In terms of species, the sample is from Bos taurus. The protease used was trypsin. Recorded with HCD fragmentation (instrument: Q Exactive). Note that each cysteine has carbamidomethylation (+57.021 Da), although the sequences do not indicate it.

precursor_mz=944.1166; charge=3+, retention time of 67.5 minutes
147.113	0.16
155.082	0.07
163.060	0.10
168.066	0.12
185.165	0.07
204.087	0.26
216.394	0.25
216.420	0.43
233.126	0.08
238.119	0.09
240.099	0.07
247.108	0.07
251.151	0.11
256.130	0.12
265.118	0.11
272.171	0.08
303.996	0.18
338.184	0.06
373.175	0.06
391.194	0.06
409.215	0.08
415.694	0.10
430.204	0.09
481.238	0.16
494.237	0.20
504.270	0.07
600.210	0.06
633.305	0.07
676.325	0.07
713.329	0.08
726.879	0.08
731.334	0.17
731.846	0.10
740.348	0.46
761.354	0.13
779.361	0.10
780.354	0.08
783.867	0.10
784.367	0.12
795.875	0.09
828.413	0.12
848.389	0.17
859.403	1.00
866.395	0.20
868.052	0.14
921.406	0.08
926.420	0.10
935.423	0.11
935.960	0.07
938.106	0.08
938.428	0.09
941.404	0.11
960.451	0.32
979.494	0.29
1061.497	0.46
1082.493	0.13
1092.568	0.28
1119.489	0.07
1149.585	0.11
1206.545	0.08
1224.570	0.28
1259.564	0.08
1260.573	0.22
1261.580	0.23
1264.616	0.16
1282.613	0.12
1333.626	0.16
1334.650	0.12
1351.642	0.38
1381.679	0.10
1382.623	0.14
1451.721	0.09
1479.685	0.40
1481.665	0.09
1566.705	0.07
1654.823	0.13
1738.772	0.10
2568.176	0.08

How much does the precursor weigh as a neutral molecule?
It comes to 2829.328 Da, via (m/z − 1.00728) × 3.

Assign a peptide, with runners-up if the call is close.
IHENPSTSLLGDSPGTYTTPEEDELK
Reliability: 0.99

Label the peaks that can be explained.
147.113 y(1)+
155.082 int PG
238.119 int PGT-H2O
247.108 int TY-H2O
251.151 b(2)+
256.130 int PGT
265.118 int TY
430.204 y(7)++
481.238 b(9)-H2O++
494.237 b(4)+
504.270 y(4)+
600.210 int PEEDE
633.305 y(5)+
676.325 b(13)++
731.334 y(13)-H2O++
731.846 y(13)-NH3++
740.348 y(13)++
761.354 b(7)-H2O+
779.361 b(7)+
783.867 y(14)++
784.367 y(14)++ isotope
848.389 b(8)-H2O+
859.403 y(7)+
866.395 b(8)+
926.420 y(17)++
935.960 b(18)++
938.106 parent-H2O+++
938.428 parent-NH3+++
960.451 y(8)+
979.494 b(9)+
1061.497 y(9)+
1092.568 b(10)+
1149.585 b(11)+
1206.545 y(10)-H2O+
1224.570 y(10)+
1264.616 b(12)+
1333.626 b(13)-H2O+
1351.642 b(13)+
1382.623 y(12)+
1479.685 y(13)+
1566.705 y(14)+
1738.772 y(16)+

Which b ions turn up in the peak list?
b2, b4, b7, b8, b9, b10, b11, b12, b13 and b18.

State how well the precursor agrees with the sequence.
+3.1 ppm, based on a calculated m/z of 944.1137.

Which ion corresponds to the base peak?
For m/z 859.403, the assignment is y(7)+: the last 7 residues (PEEDELK), charge 1+.

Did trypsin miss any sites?
No missed sites.